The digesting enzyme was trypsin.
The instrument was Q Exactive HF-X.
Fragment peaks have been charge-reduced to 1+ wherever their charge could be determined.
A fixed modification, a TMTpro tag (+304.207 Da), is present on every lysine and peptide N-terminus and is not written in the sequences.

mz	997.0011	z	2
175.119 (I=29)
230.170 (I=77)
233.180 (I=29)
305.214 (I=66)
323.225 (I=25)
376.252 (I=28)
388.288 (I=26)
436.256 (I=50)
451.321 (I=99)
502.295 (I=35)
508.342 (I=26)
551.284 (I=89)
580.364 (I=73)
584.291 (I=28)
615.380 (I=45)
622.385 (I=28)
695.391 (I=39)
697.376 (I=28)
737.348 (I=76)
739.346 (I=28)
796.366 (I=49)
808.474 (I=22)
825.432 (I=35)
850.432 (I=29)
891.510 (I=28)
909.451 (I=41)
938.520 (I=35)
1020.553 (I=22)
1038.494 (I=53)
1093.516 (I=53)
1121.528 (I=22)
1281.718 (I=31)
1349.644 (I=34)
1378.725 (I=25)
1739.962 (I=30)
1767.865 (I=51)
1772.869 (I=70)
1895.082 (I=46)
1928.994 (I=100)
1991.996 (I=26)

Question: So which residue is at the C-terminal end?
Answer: K (lysine).

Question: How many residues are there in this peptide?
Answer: 12 residues.

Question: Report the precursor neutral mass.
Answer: Using (m/z − 1.00728) × 2, the mass is 1991.988 Da.

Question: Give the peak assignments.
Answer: [(451.321, "y1"), (580.364, "y2"), (695.391, "y3"), (808.474, "y4"), (436.256, "b1"), (551.284, "b2"), (739.346, "b4"), (796.366, "b5"), (909.451, "b6"), (1038.494, "b7"), (891.510, "y5-CH4SO"), (1020.553, "y6-CH4SO"), (1378.725, "y10-CH4SO"), (1121.528, "b8-CH4SO"), (1349.644, "b10-CH4SO"), (305.214, "tag ion")]

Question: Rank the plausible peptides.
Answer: MDGMGIEM(ox)IDEK, almost certain

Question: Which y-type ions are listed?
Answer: y1, y2, y3 and y4.